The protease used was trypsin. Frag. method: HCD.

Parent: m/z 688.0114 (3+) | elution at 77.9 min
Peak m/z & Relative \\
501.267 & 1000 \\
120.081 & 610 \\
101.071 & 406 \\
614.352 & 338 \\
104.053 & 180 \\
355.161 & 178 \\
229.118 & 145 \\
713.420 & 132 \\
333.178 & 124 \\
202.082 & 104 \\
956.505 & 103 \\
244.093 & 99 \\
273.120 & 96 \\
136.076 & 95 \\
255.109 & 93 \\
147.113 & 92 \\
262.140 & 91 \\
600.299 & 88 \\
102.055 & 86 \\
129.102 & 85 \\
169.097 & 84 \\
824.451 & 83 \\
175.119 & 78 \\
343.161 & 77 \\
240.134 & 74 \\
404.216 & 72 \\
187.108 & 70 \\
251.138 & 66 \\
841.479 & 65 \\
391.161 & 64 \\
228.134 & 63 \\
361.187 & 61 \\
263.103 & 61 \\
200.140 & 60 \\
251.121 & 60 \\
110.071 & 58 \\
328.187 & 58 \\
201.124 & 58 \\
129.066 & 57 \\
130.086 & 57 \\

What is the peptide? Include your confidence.
GSQIDVVEMFDQVIPAADK, 99%

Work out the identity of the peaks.
| m/z | ion |
|---|---|
| 147.113 | y1 |
| 262.140 | y2 |
| 333.178 | y3 |
| 404.216 | y4 |
| 501.267 | y5 |
| 251.138 | y5^2 |
| 614.352 | y6 |
| 713.420 | y7 |
| 841.479 | y8 |
| 956.505 | y9 |
| 273.120 | b3 |
| 600.299 | b6 |
| 129.102 | y1-18 |
| 130.086 | y1-17 |
| 824.451 | y8-17 |
| 255.109 | b3-18 |
| 169.097 | int PA |
| 200.140 | int QV-28 |
| 201.124 | int ID-28 |
| 228.134 | int QV |
| 229.118 | int ID |
| 240.134 | int PAA |
| 244.093 | int DQ |
| 263.103 | int FD |
| 328.187 | int IDV |
| 343.161 | int DQV |
| 355.161 | int PAAD |
| 391.161 | int FDQ |
| 101.071 | imm Q |
| 102.055 | imm E |
| 104.053 | imm M |
| 120.081 | imm F |

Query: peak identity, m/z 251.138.
The peak at m/z 251.138 is the ion y5^2, which here means the last 5 residues (PAADK), charge 2+.

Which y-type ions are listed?
y1, y2, y3, y4, y5, y6, y7, y8 and y9.

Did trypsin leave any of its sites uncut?
The peptide contains none.